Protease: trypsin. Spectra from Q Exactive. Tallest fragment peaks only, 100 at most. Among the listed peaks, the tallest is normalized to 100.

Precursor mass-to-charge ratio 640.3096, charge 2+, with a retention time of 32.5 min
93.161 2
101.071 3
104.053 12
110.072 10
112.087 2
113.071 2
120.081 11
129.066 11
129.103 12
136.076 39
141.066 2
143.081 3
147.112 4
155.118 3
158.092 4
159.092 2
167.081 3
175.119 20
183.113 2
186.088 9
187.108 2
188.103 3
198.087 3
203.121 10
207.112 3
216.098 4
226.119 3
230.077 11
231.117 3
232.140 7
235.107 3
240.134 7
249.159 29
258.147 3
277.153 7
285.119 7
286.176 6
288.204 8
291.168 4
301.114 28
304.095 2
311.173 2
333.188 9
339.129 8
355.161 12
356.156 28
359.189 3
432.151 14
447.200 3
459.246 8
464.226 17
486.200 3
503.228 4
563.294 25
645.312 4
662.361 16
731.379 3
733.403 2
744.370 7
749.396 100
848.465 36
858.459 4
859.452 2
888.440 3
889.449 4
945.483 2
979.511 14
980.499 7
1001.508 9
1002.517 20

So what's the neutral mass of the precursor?
M = (m/z − 1.00728) × 2 = 1278.605 Da.

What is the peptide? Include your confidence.
  AGGDMVSVVMTGR (0.99)

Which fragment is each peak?
y1 (175.119) | y2 (232.140) | y3 (333.188) | y4 (464.226) | y5 (563.294) | y6 (662.361) | y7 (749.396) | y8 (848.465) | y9 (979.511) | b2 (129.066) | b3 (186.088) | b4 (301.114) | b5 (432.151) | y4-NH3 (447.200) | y7-H2O (731.379) | a2 (101.071) | a3 (158.092) | internal-VS (187.108) | internal-MV-CO (203.121) | internal-GGD (230.077) | internal-MV (231.117) | internal-VSV (286.176) | internal-GDM (304.095) | imm(M) (104.053) | imm(R-NH3) (112.087)

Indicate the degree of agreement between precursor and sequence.
The m/z should be 640.3103 in theory, so the error is -1.1 ppm.